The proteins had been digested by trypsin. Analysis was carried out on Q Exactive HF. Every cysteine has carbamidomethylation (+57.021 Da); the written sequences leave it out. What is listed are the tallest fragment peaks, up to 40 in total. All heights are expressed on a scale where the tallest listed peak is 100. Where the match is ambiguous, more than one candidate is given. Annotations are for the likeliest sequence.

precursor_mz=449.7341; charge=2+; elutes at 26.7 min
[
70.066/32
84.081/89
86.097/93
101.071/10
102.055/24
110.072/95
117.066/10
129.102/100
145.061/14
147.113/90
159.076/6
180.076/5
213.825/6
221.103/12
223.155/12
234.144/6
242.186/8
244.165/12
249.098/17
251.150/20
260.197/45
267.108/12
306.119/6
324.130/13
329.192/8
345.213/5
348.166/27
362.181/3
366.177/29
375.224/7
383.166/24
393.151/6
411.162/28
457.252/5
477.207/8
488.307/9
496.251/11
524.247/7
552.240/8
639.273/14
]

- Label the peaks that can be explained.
  y1 +K 147.113
y2 +L 260.197
y3 +D 375.224
y4 +L 488.307
b2 +SG 145.061
b4 +EH 411.162
b5 +L 524.247
b6 +D 639.273
y1-H2O 129.102
y2-H2O 242.186
b4-H2O 393.151
a2 117.066
a4 383.166
a5 496.251
HL-CO internal 223.155
EH-H2O internal 249.098
HL internal 251.150
EH internal 267.108
GEH-H2O internal 306.119
GEH internal 324.130
HLD internal 366.177
imm(K-NH3) 84.081
imm(L/I) 86.097
imm(E) 102.055
imm(H) 110.072

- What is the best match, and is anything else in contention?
  SGEHLDLK, high, 99%

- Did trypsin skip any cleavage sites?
  Zero.

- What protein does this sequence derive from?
  Eukaryotic initiation factor 4F subunit p150 (TIF4631, P39935), residues 140 to 147.